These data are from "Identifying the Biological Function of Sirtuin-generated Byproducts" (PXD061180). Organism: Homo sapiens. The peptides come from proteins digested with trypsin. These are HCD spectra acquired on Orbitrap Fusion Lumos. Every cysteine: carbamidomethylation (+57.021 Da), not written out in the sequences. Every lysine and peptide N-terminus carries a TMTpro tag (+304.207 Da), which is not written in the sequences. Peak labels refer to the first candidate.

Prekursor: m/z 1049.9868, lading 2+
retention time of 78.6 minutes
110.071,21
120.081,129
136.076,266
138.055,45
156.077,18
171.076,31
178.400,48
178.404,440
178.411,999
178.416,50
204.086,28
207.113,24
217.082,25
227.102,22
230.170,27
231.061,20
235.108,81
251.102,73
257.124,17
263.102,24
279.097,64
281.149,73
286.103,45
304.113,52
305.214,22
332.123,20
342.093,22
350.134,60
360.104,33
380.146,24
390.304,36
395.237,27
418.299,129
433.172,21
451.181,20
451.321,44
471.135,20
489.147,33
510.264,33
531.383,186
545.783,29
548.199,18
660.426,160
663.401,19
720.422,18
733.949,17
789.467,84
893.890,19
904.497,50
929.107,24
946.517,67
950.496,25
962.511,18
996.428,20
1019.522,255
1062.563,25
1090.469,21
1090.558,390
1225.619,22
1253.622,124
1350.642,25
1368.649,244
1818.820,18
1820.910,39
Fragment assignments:
281.149 y2 +YV
418.299 b1 +I
531.383 b2 +I
660.426 b3 +E
789.467 b4 +E
904.497 b5 +D
1019.522 b6 +D
1090.558 b7 +A
1253.622 b8 +Y
1368.649 b9 +D
1818.820 b13
1350.642 b9-18
390.304 a1
1062.563 a7
1225.619 a8
207.113 int AY-28
217.082 int TD
231.061 int DD
235.108 int AY
251.102 int YD-28
263.102 int DF
279.097 int YD
286.103 int STD-18
304.113 int STD
342.093 int EDD-18
350.134 int DAY
360.104 int EDD
380.146 int TDY
451.181 int DFST
489.147 int EEDD
120.081 imm. F
136.076 imm. Y
305.214 whole tag
Candidate: IIEEDDAYDFSTDYV, very high, 99%
Modifications: only the fixed ones
Molecular formula: C88[13C]7H136N16[15N]2O35
Error: -0.0 ppm
Share of listed intensity explained: 56%
Cleavages seen: 10 of 14
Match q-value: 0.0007
Protein match: Guanine nucleotide-binding protein-like 3 (GNL3, Q9BVP2)
Measured neutral mass: 2097.959 Da
Order not shown by the fragments: F10-D13, Y14-V15